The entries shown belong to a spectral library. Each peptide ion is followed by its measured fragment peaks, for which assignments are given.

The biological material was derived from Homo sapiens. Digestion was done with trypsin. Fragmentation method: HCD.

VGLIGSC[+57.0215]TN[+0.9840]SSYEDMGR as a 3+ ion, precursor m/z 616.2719
136.075: 100 "immonium Y"
120.081: 64
607.249: 47 "y5"
478.208: 35 "y4"
748.865: 34
270.181: 34 "b3"
129.102: 33 "a2"
137.116: 31
363.180: 28 "y3"
857.338: 27 "y7"
102.055: 24 "immonium E"
110.071: 24
101.071: 22
770.303: 21
175.119: 19 "y1"
1059.401: 19 "y9"
143.118: 16 "int. GL-28"
133.043: 16 "immonium C(cam)"
199.180: 15
223.107: 15
201.123: 15
232.140: 14 "y2"
129.065: 14
355.269: 11 "a4"
185.128: 11
215.138: 11
740.350: 11
197.127: 10
214.155: 10
157.097: 10 "b2"
851.402: 10
1160.450: 10 "y10"
233.163: 10
147.112: 9
805.413: 9
173.127: 9
242.148: 9
187.144: 9
315.129: 9
383.263: 9 "b4"
675.351: 8
833.915: 8
104.053: 8 "immonium M"
288.202: 8
891.419: 8
892.438: 8
185.165: 7
550.304: 7
632.314: 7
705.351: 7
115.086: 7
177.102: 7
249.158: 7
171.076: 7
422.248: 7
171.113: 7 "int. GL"
225.159: 6
143.081: 6
207.112: 4
157.133: 4
205.097: 4
287.080: 4
944.376: 4 "y8"
655.806: 4
Confidence: 0.99